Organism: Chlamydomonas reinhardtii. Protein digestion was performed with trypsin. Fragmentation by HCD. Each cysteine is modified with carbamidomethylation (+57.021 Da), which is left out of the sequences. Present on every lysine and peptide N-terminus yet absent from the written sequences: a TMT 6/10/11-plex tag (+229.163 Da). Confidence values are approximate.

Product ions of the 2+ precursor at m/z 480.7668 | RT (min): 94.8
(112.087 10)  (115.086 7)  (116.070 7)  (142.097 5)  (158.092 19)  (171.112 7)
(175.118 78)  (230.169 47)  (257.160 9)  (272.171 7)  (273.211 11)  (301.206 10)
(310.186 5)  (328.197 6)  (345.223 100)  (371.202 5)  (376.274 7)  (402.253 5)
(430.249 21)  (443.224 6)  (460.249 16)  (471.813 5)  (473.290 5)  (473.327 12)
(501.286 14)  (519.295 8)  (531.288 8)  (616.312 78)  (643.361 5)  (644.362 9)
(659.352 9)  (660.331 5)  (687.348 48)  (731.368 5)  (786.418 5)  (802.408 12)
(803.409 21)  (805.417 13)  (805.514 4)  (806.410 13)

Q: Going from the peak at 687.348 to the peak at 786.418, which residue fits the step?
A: The separation is 99.070, consistent with valine (V) at residue mass 99.068.

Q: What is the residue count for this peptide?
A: Residue count: 7.

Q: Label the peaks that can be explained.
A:
- 175.118: y1+
- 345.223: y3+
- 460.249: y4+
- 531.288: y5+
- 660.331: y6+
- 301.206: b1+
- 430.249: b2+
- 501.286: b3+
- 616.312: b4+
- 687.348: b5+
- 786.418: b6+
- 158.092: y1-NH3+
- 257.160: y2-NH3+
- 328.197: y3-NH3+
- 443.224: y4-NH3+
- 273.211: a1+
- 402.253: a2+
- 473.290: a3+
- 659.352: a5+
- 171.112: int AV
- 112.087: imm. R-NH3
- 230.169: intact tag

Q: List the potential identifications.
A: AEADAVR (0.90)

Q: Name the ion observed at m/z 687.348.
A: The ion b5+ accounts for m/z 687.348: the first 5 residues (AEADA), charge 1+.

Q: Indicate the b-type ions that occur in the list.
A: b1, b2, b3, b4, b5 and b6.